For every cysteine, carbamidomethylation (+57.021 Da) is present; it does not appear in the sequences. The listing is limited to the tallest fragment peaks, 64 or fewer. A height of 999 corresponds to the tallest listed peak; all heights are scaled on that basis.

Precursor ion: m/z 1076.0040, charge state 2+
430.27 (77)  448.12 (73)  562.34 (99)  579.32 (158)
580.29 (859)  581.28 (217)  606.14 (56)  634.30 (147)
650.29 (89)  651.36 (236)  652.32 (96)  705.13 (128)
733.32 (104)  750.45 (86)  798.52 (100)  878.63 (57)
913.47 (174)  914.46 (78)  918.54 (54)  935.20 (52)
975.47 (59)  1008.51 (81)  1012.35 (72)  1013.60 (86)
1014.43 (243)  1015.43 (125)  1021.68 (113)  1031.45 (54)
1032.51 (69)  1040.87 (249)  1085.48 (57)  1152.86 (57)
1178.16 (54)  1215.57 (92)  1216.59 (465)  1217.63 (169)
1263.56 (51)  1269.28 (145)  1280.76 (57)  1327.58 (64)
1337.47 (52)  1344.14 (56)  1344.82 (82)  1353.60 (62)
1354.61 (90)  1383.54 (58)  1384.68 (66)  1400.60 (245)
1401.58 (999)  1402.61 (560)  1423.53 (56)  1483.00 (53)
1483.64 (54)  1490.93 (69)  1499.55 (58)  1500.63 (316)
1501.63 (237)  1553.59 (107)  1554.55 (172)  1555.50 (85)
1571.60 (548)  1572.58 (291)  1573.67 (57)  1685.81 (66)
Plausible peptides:
  YAACNAVGQMATDFAPGFQK(+4.03) (0.99)
Formula: C94H135[2H]4N25O29S2; Calculated monoisotopic mass: 2149.9863 Da; Intensity explained: 65%; Bond coverage: 8 of 19; From protein: Importin-5 (IPO5, O00410); Residues: 417-436; Taxon: Homo sapiens; Observed mass: 2149.993 Da; Order not shown by the fragments: Y1-C4, N5-V7, F14-K20
Assigned peaks:
430.27 (77)[?]  448.12 (73)[b4-18]  562.34 (99)[y5-18 or b5-18]  579.32 (158)[?]
580.29 (859)[y5 or b5]  581.28 (217)[?]  606.14 (56)[?]  634.30 (147)[b6-17 or y6-17]
650.29 (89)[?]  651.36 (236)[y6 or b6]  652.32 (96)[?]  705.13 (128)[?]
733.32 (104)[b7-17]  750.45 (86)[b7]  798.52 (100)[y7]  878.63 (57)[?]
913.47 (174)[y8]  914.46 (78)[y8 isotope]  918.54 (54)[b9-17]  935.20 (52)[b9]
975.47 (59)[?]  1008.51 (81)[?]  1012.35 (72)[?]  1013.60 (86)[?]
1014.43 (243)[y9]  1015.43 (125)[y9 isotope]  1021.68 (113)[?]  1031.45 (54)[?]
1032.51 (69)[?]  1040.87 (249)[?]  1085.48 (57)[y10]  1152.86 (57)[?]
1178.16 (54)[?]  1215.57 (92)[?]  1216.59 (465)[y11]  1217.63 (169)[y11 isotope]
1263.56 (51)[?]  1269.28 (145)[?]  1280.76 (57)[?]  1327.58 (64)[y12-17]
1337.47 (52)[?]  1344.14 (56)[?]  1344.82 (82)[y12]  1353.60 (62)[b13]
1354.61 (90)[?]  1383.54 (58)[y13-18]  1384.68 (66)[y13-17]  1400.60 (245)[?]
1401.58 (999)[y13]  1402.61 (560)[y13 isotope]  1423.53 (56)[?]  1483.00 (53)[?]
1483.64 (54)[?]  1490.93 (69)[?]  1499.55 (58)[?]  1500.63 (316)[y14 or b14]
1501.63 (237)[?]  1553.59 (107)[b15-18]  1554.55 (172)[b15-17]  1555.50 (85)[b15-17 isotope]
1571.60 (548)[b15 or y15]  1572.58 (291)[?]  1573.67 (57)[?]  1685.81 (66)[y16]

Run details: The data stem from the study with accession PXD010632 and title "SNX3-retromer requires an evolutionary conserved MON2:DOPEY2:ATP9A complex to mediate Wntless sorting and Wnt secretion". The analysed material came from Homo sapiens. The study identifies interaction partners of the retromer-associated sorting nexin SNX3 in human cells to understand how SNX3-retromer sorts the Wnt chaperone Wntless. GFP, GFP-SNX3 and GFP-SNX12 expressing RPE-1 cells were SILAC-labelled, immunoisolated with GFP traps, pooled and analysed together in one multiplexed LC-MS/MS dataset. Sample details: strain: RPE-1; material: cell lysate; extract: GFP nanotrap immunoprecipitation; silac channels: GFP (light), GFP-SNX3 (medium), GFP-SNX12 (heavy). Proteins were digested with trypsin. Fragmentation: CID; instrument: LTQ Orbitrap Velos. Fragment m/z values are accurate only to about 0.5.